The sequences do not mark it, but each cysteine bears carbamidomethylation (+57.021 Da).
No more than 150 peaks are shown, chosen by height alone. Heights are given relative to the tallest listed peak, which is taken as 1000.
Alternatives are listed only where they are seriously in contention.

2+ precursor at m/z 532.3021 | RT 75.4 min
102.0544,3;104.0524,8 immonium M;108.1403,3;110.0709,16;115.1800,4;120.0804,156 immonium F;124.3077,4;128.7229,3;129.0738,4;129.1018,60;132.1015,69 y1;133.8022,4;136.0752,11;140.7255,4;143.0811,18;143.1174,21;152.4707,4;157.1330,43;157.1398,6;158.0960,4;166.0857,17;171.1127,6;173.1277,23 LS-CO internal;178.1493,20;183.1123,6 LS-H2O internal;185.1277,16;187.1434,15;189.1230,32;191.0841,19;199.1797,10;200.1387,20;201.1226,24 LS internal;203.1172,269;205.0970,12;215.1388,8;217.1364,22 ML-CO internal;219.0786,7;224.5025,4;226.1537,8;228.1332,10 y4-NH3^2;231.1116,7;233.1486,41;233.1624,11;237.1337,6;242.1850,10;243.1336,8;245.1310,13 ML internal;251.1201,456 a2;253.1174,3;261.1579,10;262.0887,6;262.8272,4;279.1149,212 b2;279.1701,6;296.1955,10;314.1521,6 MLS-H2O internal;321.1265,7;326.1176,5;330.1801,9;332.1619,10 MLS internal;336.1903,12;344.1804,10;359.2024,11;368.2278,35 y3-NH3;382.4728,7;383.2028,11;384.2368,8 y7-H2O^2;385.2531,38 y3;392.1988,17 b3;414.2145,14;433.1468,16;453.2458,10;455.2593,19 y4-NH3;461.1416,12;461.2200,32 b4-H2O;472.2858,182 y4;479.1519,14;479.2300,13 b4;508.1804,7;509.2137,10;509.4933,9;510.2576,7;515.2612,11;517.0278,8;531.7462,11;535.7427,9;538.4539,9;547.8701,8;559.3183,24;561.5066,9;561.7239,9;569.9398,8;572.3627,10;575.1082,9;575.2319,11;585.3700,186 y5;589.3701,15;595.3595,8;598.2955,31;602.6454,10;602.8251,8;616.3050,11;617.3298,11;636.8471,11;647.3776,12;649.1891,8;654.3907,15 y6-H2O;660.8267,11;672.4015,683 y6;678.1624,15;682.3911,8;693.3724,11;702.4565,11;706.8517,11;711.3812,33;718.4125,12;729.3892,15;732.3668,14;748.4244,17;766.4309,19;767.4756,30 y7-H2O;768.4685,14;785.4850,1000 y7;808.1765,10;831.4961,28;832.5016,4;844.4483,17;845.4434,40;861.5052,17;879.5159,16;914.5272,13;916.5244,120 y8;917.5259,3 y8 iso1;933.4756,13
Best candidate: FMLSISPRL
ID confidence: very strong
Alternative assignments: none found
Modifications: none
Formula: C49H82N12O12S
Precursor error: +0.1 ppm
Matched intensity: 68%
Cleavages seen: 7 of 8
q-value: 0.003
Source protein: Antigen peptide transporter 2 (TAP2, Q03519)
Residues: 284-292
Measured neutral mass: 1062.590 Da

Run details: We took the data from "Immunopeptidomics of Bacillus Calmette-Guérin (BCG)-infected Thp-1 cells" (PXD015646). Undigested sample; no protease applied. MS used: Orbitrap Fusion Lumos.